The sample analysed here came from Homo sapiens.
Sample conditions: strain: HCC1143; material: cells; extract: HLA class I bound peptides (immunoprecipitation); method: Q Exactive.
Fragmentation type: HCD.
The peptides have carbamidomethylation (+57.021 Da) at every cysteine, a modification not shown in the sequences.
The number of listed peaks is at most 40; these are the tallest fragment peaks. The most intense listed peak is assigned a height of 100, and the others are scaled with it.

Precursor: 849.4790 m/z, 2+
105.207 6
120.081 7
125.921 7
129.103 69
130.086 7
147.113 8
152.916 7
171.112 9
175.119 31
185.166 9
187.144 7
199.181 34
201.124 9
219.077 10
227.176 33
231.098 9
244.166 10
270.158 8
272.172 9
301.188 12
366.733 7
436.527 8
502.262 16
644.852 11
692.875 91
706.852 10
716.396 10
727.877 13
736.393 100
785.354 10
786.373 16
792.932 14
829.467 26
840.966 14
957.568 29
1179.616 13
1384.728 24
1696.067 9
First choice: LLSPSNEKLTISNGPK
Match confidence: firm
Not ruled out: -
Formula: C74H128N20O25
Theoretical neutral mass: 1696.9359 Da
Mass error: +4.4 ppm
Bonds covered: 9 of 15
Protein match: Ubiquitin carboxyl-terminal hydrolase 10 (USP10, Q14694)
Position in protein: 545-560
Taxon: Homo sapiens
Observed mass: 1696.943 Da
Order not fixed by the main ion series: P4-E7, K8-L9, T10-I11, S12-N13
Assignments:
| m/z | ion |
|---|---|
| 736.39 | y14++ |
| 692.88 | y13++ |
| 129.10 | y1-H2O |
| 199.18 | a2 |
| 227.18 | b2 |
| 957.57 | y9 |
| 1384.73 | y13 |
| 502.26 | y5 |
| 840.97 | precursor-NH3++ |
| 792.93 | y15++ |
| 727.88 | y14-NH3++ |
| 301.19 | y3 |
| 716.40 | y7 |
| 244.17 | y2 |
| 201.12 | internal LS |
| 147.11 | y1 |
| 130.09 | y1-NH3 |